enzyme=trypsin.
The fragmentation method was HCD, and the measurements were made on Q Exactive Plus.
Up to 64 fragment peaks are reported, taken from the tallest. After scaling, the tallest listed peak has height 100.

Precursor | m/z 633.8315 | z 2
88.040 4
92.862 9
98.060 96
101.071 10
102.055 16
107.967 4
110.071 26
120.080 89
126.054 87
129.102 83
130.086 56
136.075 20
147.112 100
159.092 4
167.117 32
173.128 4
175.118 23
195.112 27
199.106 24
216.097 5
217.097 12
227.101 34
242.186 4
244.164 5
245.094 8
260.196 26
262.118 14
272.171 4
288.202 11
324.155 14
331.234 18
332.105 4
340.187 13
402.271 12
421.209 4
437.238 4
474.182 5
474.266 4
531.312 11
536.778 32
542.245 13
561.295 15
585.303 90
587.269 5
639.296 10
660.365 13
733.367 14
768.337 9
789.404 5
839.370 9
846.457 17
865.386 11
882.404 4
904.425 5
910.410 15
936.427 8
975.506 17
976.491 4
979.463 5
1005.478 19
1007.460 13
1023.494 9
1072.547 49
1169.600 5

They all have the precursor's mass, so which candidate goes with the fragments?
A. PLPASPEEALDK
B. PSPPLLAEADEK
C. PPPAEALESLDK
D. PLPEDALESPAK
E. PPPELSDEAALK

E, PPPELSDEAALK.

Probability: 0.99
Annotated peaks:
| m/z | ion |
|---|---|
| 147.11 | y1 |
| 260.20 | y2 |
| 331.23 | y3 |
| 402.27 | y4 |
| 531.31 | y5 |
| 733.37 | y7 |
| 846.46 | y8 |
| 1072.55 | y10 |
| 536.78 | y10 2+ |
| 1169.60 | y11 |
| 585.30 | y11 2+ |
| 195.11 | b2 |
| 421.21 | b4 |
| 865.39 | b8 |
| 936.43 | b9 |
| 1007.46 | b10 |
| 129.10 | y1-H2O |
| 130.09 | y1-NH3 |
| 242.19 | y2-H2O |
| 167.12 | a2 |
| 979.46 | a10 |
| 199.11 | int PE-CO |
| 227.10 | int PE |
| 324.16 | int PPE |
| 332.11 | int SDE |
| 340.19 | int PEL |
| 437.24 | int PPEL |
| 542.25 | int PELSD |
| 639.30 | int PPELSD |
| 88.04 | imm D |
| 102.06 | imm E |